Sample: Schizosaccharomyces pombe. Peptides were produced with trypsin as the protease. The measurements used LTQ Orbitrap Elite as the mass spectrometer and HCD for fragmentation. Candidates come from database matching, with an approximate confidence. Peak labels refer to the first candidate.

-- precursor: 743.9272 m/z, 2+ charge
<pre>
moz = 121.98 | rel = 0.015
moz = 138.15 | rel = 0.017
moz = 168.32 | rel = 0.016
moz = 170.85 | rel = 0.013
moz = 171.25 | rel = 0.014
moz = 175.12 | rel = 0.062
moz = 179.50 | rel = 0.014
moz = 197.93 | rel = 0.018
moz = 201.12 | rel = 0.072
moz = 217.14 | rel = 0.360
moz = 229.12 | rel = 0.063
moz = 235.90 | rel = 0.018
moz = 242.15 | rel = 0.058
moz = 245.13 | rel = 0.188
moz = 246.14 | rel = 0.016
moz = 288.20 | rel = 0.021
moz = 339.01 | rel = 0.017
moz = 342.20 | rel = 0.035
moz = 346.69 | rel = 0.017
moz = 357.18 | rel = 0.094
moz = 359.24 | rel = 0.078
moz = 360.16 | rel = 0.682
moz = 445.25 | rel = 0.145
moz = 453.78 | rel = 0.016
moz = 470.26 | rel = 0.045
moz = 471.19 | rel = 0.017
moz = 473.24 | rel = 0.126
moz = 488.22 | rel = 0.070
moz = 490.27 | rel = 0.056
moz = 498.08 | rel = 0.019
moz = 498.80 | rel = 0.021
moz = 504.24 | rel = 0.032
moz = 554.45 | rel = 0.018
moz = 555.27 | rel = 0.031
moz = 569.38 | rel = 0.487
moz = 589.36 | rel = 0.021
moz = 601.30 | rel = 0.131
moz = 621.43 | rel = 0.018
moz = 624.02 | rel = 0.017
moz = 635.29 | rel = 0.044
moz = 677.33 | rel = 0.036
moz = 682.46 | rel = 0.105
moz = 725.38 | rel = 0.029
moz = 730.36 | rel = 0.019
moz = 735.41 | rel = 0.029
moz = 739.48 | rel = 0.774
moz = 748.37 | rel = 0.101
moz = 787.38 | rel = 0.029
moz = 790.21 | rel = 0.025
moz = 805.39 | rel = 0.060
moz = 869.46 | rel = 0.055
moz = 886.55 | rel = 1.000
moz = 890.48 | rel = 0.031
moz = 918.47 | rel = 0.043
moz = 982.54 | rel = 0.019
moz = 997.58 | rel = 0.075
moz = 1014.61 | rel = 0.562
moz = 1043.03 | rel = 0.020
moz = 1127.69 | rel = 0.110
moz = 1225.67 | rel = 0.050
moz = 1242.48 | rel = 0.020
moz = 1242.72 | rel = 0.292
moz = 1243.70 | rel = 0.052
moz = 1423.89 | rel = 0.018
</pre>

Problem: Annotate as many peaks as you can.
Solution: y1 +R 175.12, y2 +L 288.20, y3 +A 359.24, y5 +PI 569.38, y6 +L 682.46, y7 +G 739.48, y8 +F 886.55, y9 +Q 1014.61, y10 +L 1127.69, y11 +D 1242.72, b2 +ML 245.13, b3 +D 360.16, b4 +L 473.24, b5 +Q 601.30, b6 +F 748.37, b7 +G 805.39, b8 +L 918.47, y9-NH3 997.58, b6-H2O 730.36, b7-H2O 787.38, a2 217.14, a4 445.25, a8 890.48, parent-NH3 2+ 735.41, int(LD-CO) 201.12, int(LD) 229.12, int(LQ) 242.15, int(LDL) 342.20, int(DLQ) 357.18, int(LDLQ) 470.26, int(DLQF) 504.24

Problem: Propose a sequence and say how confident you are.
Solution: MLDLQFGLPIALR [0.99]

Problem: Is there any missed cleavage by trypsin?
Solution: No missed cleavages.